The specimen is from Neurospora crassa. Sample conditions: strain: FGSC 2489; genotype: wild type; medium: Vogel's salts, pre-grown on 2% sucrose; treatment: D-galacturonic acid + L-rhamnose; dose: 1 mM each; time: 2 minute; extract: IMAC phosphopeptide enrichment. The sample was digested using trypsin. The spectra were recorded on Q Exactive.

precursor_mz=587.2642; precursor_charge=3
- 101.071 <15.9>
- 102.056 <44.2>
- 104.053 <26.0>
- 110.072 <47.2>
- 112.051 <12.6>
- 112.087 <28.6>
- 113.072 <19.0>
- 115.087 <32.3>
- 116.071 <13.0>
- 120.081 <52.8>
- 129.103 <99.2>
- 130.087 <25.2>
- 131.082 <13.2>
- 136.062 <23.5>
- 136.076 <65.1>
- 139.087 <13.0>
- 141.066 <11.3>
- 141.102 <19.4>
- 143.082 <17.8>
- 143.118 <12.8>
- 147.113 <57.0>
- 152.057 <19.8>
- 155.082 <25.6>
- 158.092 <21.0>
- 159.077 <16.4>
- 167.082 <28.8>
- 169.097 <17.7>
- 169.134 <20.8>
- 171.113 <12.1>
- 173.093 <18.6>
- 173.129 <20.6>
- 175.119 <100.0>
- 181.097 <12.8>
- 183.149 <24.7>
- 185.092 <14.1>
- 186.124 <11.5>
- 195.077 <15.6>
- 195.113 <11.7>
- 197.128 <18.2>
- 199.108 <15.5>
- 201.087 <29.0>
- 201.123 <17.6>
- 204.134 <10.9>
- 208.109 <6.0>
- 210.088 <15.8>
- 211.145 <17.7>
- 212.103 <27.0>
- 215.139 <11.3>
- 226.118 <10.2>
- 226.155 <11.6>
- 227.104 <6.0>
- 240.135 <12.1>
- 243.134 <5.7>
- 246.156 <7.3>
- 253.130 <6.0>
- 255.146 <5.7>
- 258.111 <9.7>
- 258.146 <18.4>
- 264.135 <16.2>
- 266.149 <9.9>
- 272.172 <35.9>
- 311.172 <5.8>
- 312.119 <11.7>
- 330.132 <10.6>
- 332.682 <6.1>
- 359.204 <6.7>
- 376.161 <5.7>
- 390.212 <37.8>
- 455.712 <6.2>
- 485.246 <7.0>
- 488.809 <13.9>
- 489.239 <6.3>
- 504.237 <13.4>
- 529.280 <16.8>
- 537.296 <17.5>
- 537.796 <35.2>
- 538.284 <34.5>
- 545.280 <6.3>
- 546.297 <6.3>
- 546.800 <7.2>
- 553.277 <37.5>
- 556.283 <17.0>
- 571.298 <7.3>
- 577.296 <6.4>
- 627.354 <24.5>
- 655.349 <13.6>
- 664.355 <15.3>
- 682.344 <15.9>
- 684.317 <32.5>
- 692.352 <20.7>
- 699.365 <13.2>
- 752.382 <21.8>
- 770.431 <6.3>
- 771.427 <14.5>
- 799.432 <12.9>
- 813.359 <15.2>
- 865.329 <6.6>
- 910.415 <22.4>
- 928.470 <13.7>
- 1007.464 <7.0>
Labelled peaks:
ion	m/z
y1	175.119
y2	246.156
y4	390.212
y5	553.277
y6	684.317
y7	813.359
y8	910.415
y8^2+	455.712
y9	1007.464
y9^2+	504.237
y12^2+	682.344
b2	159.077
y1-NH3	158.092
y14-H3PO4^2+	752.382
b2-H2O	141.066
b6-H3PO4	556.283
b7-H3PO4	655.349
a2	131.082
immonium E	102.056
immonium M	104.053
immonium R-NH3	112.087
immonium Y	136.076
Best match: GTS(+79.97)ATRVPPEMYGSAR, 0.95
Modifications: phosphorylation on S3; Chemical formula: C70H115N22O27PS; Calculated mass: 1758.7760 Da; Mass error: -3.0 ppm; Share of listed intensity explained: 29%; Bond coverage: 10 of 15; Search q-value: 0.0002; Protein match: J domain-containing protein (NCU04145, Q1K7L2); Neutral mass: 1758.771 Da